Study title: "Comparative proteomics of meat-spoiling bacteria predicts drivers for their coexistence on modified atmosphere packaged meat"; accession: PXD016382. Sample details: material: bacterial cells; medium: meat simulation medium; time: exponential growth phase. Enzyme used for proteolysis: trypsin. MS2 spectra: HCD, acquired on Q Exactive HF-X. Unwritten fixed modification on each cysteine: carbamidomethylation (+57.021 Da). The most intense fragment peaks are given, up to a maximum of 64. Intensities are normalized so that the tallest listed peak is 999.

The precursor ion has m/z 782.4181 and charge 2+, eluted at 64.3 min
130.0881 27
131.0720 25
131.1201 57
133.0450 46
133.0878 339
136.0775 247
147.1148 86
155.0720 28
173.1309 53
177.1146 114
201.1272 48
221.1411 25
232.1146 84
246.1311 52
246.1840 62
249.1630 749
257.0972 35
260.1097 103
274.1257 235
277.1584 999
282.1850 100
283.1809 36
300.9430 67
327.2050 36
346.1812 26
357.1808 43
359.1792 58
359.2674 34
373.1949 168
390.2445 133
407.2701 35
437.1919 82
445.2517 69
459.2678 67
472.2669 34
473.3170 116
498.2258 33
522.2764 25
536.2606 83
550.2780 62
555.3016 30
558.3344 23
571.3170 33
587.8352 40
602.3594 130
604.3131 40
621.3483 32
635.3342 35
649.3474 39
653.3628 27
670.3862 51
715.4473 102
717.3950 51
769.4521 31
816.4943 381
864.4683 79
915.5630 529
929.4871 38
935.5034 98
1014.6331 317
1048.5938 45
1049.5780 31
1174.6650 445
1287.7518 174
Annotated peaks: 604.3131: y(6), 717.3950: y(7) +I, 864.4683: y(8) +F, 935.5034: y(9) +A, 1048.5938: y(10) +L, 201.1272: b(2) +SL, 498.2258: b(5)-H2O, 173.1309: a(2)
Plausible peptides:
1. SLEDALAFIEAGATR | highly likely
PTMs: none; Chemical formula: C68H110N18O24; Mass error: +17.6 ppm; Explained intensity: 6%; Backbone bonds with an ion: 6 of 14; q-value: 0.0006; Protein: Deoxyribose-phosphate aldolase (deoC, A0AAW9JNJ1); Residues: 190-204; Taxon: Carnobacterium maltaromaticum